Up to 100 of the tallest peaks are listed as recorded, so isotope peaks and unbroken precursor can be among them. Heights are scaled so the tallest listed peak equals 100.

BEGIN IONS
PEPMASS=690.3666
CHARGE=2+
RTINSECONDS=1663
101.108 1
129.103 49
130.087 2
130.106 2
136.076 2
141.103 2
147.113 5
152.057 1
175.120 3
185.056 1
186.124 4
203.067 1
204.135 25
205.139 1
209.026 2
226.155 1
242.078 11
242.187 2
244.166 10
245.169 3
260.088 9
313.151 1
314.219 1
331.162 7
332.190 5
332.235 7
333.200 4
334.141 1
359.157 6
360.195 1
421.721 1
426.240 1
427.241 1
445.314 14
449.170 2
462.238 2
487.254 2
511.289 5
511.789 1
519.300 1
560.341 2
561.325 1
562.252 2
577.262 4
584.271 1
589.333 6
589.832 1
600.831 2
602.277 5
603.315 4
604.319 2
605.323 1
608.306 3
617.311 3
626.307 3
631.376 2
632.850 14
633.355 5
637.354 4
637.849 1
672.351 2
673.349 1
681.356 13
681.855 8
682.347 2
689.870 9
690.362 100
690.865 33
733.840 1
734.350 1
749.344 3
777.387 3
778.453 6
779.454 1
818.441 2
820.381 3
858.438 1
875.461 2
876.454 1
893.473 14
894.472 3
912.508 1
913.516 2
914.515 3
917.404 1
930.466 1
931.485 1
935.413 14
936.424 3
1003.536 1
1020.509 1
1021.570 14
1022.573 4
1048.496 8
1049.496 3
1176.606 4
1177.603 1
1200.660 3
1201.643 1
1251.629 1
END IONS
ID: DSGVKDFADLKGK
Estimated confidence: secure
Mass error: +6.8 ppm
Share of listed intensity explained: 79%
Bonds covered: 12 of 12
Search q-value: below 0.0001
Precursor neutral mass: 1378.719 Da
Stretches of unproven order: none
Peak labels: immonium K 101.11 | y1-H2O 129.10 | y1-NH3 130.09 | y1-H2O iso1 130.11 | y1 147.11 | b2-H2O 185.06 | y2-H2O 186.12 | b2 203.07 | y2 204.14 | y2 iso1 205.14 | b3-H2O 242.08 | int LK 242.19 | b3 260.09 | y3-H2O 314.22 | a4 331.16 | int DFA 334.14 | b4 359.16 | y4 445.31 | int DFAD 449.17 | int KDFA 462.24 | b5 487.25 | y9^2+ 511.29 | y9^2+ iso1 511.79 | y5 560.34 | b6-H2O 584.27 | y11^2+ 589.33 | y11^2+ iso1 589.83 | b6 602.28 | b12-H2O^2+ 608.31 | b12^2+ 617.31 | y6 631.38 | y12^2+ 632.85 | y12^2+ iso1 633.36 | precursor-H2O^2+ 681.36 | precursor-H2O^2+ iso1 681.86 | precursor^2+ 690.36 | precursor^2+ iso1 690.87 | b7 749.34 | y7 778.45 | y7 iso1 779.45 | b8 820.38 | y8-H2O 875.46 | y8 893.47 | y8 iso1 894.47 | b9-H2O 917.40 | b9 935.41 | b9 iso1 936.42 | a10 1020.51 | y9 1021.57 | y9 iso1 1022.57 | b10 1048.50 | b10 iso1 1049.50

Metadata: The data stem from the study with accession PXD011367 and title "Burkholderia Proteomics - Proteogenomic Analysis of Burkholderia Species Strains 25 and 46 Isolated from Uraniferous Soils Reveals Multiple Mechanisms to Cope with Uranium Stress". Sample: Burkholderia sp. H5.7(2011). Experimental condition: strain: SRS-46; genome: SAMN08567954; material: cells; treatment: uranyl nitrate; dose: 1000 µM uranium; time: 1 day; medium: 4 M medium with 0.04% yeast extract. The protease used was trypsin. The measurements were made on Q Exactive.